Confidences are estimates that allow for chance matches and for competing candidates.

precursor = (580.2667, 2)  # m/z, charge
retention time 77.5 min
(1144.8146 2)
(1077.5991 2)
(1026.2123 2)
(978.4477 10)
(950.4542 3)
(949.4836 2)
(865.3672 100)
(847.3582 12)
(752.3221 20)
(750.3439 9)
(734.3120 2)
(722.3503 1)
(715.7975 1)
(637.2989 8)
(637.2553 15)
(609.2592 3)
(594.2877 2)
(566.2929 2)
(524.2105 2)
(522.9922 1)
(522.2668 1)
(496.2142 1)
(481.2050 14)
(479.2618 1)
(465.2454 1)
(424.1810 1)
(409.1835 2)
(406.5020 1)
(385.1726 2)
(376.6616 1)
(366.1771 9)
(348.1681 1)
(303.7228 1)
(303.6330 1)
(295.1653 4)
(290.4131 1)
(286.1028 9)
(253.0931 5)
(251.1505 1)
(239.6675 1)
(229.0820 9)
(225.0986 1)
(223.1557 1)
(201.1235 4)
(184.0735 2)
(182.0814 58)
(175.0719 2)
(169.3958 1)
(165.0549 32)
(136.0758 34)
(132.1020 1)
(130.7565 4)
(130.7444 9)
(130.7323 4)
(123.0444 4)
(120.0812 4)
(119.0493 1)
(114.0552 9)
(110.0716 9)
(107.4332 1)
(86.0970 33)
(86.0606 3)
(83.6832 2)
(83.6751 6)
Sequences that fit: {"(ac)-ADGVDHIDIY": "99%"}
Calculated mass: 1158.5193 Da | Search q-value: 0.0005 | Measured neutral mass: 1158.519 Da | Residues whose order the peaks leave open: D5-H6
Annotation:
86.0606 a1
86.0970 Imm-L/I
110.0716 Imm-H
114.0552 b1
136.0758 Imm-Y
182.0814 y1
223.1557 int HI-CO
225.0986 int DH-CO
229.0820 b2
251.1505 int HI
253.0931 int DH
286.1028 b3
295.1653 y2
366.1771 int DHI
385.1726 b4
409.1835 int GVDH
424.1810 b8-H2O^2+
465.2454 int VDHI
479.2618 int HIDI
481.2050 int DHID
609.2592 a6
637.2553 b6
722.3503 a7
750.3439 b7
847.3582 b8-H2O
865.3672 b8
950.4542 a9
978.4477 b9

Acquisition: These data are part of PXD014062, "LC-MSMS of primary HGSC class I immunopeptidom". Sampled organism(s): Homo sapiens. Tumor homogenized in CHAPS lysis buffer; MHC class I peptides immunoprecipitated with W6/32 antibody beads, dried; nano-LC C18 56-min gradient on Q Exactive HF, data-dependent top-20 MS/MS. Sample conditions: material: ovarian tumor tissue; clinical group: high-grade serous ovarian carcinoma; extract: MHC class I immunoprecipitated peptides (W6/32). Digestion: none; peptides measured without protease treatment. The mass spectrometer was Q Exactive HF.